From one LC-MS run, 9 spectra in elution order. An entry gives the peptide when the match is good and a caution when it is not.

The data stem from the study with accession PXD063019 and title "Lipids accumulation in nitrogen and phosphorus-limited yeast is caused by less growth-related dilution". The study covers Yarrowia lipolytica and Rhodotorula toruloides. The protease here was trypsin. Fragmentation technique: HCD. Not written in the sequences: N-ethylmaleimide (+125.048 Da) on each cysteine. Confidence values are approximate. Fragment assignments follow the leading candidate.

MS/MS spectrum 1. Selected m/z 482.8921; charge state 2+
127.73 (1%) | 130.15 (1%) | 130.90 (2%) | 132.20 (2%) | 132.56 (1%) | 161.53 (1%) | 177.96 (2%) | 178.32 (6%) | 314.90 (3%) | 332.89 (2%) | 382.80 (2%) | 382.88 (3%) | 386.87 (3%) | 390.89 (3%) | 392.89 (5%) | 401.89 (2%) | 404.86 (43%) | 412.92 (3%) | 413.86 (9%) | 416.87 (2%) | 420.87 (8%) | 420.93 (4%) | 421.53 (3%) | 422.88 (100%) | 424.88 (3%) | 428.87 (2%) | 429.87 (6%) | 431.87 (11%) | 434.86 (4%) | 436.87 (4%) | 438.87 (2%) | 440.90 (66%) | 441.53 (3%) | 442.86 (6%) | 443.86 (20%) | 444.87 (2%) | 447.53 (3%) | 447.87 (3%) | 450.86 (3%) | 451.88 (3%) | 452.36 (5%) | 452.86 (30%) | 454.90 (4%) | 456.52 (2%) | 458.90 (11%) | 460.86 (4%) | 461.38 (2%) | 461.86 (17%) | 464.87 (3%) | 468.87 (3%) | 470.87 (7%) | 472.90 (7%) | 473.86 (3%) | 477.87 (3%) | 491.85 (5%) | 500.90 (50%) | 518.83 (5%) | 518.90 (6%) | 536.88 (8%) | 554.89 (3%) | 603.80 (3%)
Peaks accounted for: no ion series assigned
Assignment: no peptide assigned
Precursor neutral mass: 963.770 Da

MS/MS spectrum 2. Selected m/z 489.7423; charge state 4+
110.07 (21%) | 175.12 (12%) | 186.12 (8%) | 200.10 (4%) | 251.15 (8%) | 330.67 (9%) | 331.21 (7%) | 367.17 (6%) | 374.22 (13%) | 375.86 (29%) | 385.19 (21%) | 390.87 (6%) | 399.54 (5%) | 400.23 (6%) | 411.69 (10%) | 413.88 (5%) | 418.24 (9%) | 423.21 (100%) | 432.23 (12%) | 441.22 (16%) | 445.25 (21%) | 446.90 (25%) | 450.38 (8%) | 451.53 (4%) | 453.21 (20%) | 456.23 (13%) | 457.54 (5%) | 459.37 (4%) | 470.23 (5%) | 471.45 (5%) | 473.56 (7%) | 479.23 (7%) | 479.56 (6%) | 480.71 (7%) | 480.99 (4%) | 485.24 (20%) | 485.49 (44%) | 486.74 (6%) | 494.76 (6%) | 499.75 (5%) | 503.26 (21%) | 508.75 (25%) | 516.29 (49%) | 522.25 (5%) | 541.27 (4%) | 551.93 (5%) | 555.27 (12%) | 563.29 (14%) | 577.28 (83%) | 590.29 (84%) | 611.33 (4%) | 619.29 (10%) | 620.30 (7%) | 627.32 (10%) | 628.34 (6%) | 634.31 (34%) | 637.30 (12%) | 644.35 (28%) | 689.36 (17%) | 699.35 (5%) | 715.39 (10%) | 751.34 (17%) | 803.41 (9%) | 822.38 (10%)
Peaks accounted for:
110.07 immonium H
175.12 y1
200.10 internal-AQ
330.67 b5 2+
374.22 y3
385.19 b10 3+
423.21 b11 3+
456.23 b12 3+
485.24 b13 3+
485.49 precursor-NH3 4+
499.75 b9-H2O 2+
503.26 y4
508.75 b9 2+
551.93 b15 3+
577.28 b10 2+
590.29 y5
634.31 b11 2+
689.36 y6
803.41 y7
Assignment: TRMDRPSATHNVSEAQR (95%)
Calculated monoisotopic mass: 1954.9392 Da
Precursor neutral mass: 1954.940 Da

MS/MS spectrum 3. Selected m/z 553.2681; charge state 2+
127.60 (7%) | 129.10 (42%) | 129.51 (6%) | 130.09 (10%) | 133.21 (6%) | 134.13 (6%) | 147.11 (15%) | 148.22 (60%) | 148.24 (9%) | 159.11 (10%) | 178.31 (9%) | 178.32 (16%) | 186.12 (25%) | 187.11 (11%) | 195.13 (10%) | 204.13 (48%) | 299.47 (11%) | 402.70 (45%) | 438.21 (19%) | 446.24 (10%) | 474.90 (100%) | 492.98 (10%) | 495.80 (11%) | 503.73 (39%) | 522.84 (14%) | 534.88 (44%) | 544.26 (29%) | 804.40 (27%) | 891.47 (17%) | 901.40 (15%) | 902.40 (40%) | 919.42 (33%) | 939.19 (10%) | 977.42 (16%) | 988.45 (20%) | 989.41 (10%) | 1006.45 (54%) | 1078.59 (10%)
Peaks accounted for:
129.10 y1-H2O
130.09 y1-NH3
147.11 y1
159.11 a2
186.12 y2-H2O
187.11 b2
204.13 y2
402.70 y6 2+
503.73 y8 2+
544.26 precursor-H2O 2+
804.40 y6
902.40 b7
919.42 y7
988.45 y8-H2O
1006.45 y8
Assignment: VSDWREEGK (85%); else something else (15%)
Calculated monoisotopic mass: 1104.5200 Da
Precursor neutral mass: 1104.522 Da

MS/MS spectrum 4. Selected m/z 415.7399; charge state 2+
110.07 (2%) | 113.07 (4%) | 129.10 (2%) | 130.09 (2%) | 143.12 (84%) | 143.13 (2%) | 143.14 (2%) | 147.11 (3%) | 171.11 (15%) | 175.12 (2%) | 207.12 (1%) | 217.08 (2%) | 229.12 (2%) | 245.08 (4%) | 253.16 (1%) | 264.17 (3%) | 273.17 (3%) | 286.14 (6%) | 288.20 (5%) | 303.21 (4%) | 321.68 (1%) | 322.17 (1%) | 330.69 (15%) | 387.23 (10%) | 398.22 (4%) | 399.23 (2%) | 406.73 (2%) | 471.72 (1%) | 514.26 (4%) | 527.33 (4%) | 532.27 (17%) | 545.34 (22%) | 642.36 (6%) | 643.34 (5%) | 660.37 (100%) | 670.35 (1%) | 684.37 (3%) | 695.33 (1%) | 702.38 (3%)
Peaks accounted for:
129.10 y1-H2O
130.09 y1-NH3
143.12 a2
147.11 y1
171.11 b2
217.08 internal-DE-CO
229.12 internal-LD
245.08 internal-DE
264.17 y4-H2O 2+
273.17 y4 2+
286.14 b3
303.21 y2
321.68 y5-H2O 2+
322.17 y5-NH3 2+
330.69 y5 2+
387.23 y6 2+
399.23 internal-ELR
406.73 precursor-H2O 2+
514.26 internal-DELR
527.33 y4-H2O
545.34 y4
642.36 y5-H2O
643.34 y5-NH3
660.37 y5
684.37 b6
Assignment: GLDELRK (45%); else GIDELRK (20%); else something else (35%)
The sequence fits with Ile and with Leu.
Precursor neutral mass: 829.465 Da

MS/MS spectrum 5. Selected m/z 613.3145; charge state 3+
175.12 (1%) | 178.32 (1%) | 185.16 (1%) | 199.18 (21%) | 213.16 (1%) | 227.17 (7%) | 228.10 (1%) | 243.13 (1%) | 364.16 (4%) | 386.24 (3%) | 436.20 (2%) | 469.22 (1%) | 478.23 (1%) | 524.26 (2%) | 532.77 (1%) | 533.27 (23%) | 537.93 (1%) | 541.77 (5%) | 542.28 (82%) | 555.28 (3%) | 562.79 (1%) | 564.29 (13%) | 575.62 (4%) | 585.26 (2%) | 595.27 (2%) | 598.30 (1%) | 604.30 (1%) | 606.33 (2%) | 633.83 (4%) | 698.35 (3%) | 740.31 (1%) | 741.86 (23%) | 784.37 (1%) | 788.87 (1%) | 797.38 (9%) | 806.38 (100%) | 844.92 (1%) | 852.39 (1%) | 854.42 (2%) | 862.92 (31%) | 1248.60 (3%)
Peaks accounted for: no ion series assigned
Assignment: not identified
Precursor neutral mass: 1836.922 Da

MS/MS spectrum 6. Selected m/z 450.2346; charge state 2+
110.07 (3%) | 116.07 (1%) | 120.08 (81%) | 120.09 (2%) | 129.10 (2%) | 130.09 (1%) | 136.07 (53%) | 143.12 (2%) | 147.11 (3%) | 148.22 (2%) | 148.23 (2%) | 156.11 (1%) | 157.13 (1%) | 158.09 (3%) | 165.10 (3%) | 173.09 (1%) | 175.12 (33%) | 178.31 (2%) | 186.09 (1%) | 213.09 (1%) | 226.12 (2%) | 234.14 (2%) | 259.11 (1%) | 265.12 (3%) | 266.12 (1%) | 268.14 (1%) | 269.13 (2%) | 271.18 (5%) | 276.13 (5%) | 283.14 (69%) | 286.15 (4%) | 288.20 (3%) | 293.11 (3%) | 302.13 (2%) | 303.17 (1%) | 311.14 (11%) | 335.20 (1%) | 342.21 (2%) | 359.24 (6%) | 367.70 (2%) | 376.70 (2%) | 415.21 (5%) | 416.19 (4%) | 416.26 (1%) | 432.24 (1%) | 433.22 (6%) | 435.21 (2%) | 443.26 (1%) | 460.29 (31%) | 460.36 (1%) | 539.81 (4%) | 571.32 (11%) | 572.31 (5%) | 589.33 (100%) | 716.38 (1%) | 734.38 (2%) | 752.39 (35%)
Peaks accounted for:
120.08 immonium F
136.07 immonium Y
158.09 y1-NH3
173.09 internal-TA
175.12 y1
265.12 internal-YE-CO
271.18 y2-NH3
283.14 a2
288.20 y2
293.11 internal-YE
302.13 internal-ETA
311.14 b2
342.21 y3-NH3
359.24 y3
367.70 y6-H2O 2+
376.70 y6 2+
443.26 y4-NH3
460.29 y4
571.32 y5-H2O
589.33 y5
734.38 y6-H2O
752.39 y6
Assignment: FYETAIR (95%)
Calculated monoisotopic mass: 898.4549 Da
Precursor neutral mass: 898.455 Da

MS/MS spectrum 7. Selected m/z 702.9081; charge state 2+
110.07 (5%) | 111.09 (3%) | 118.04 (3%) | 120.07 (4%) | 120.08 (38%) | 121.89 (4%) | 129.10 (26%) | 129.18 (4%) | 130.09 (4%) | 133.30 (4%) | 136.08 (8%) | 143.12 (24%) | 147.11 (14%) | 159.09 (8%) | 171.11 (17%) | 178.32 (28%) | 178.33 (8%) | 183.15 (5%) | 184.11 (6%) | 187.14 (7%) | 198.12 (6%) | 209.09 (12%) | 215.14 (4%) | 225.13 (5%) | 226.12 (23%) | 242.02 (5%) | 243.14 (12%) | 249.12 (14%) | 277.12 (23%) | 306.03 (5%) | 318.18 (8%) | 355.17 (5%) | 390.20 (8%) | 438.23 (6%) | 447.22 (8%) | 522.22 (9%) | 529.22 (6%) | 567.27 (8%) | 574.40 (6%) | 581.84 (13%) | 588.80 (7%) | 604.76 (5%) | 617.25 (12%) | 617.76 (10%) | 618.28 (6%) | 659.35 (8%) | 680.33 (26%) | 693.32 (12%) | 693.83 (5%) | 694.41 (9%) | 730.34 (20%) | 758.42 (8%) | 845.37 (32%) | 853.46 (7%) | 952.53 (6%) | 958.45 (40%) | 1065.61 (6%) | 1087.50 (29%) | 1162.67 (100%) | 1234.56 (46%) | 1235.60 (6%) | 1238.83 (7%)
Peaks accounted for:
129.10 y1-H2O
130.09 y1-NH3
136.08 immonium Y
147.11 y1
225.13 b2-H2O
226.12 b2-NH3
243.14 b2
581.84 y10 2+
853.46 y7
952.53 y8
1065.61 y9
1162.67 y10
Assignment: NKPLVEYITSLK (90%)
Calculated monoisotopic mass: 1403.8024 Da
Precursor neutral mass: 1403.802 Da
Probable co-eluting peptide: AVFELDYEQYK (2+, m/z 702.84): b2 171.11, y3 438.23, b4 447.22, y5 730.34, y6 845.37

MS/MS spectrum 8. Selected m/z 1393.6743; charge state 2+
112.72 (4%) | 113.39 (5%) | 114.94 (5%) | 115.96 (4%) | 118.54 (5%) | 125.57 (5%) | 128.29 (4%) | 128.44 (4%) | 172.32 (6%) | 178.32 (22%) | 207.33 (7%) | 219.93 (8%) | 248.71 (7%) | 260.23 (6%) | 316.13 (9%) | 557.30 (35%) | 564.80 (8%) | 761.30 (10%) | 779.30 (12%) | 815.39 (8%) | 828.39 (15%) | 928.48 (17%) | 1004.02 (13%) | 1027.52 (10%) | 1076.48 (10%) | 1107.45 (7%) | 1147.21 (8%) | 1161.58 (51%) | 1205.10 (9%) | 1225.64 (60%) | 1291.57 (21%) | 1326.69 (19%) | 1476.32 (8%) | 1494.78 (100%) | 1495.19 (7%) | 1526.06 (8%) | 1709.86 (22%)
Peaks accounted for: no ion series assigned
Assignment: no peptide assigned
Precursor neutral mass: 2785.334 Da

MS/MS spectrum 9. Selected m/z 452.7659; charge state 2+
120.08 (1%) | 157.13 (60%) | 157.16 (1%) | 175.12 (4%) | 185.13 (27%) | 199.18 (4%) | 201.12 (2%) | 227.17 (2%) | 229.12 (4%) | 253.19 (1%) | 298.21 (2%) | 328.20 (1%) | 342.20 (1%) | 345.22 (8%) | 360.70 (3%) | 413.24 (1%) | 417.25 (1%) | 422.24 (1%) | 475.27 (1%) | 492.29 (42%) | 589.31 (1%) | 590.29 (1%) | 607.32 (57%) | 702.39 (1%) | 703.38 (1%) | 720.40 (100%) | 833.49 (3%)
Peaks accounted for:
120.08 immonium F
157.13 a2
175.12 y1
185.13 b2
201.12 internal-LS
360.70 y6 2+
417.25 y7 2+
702.39 y6-H2O
703.38 y6-NH3
720.40 y6
833.49 y7
Assignment: ALSFLPTR (35%); else AIDVIFAR (5%); else something else (60%)
Another sequence also explains some of the peaks.
Precursor neutral mass: 903.517 Da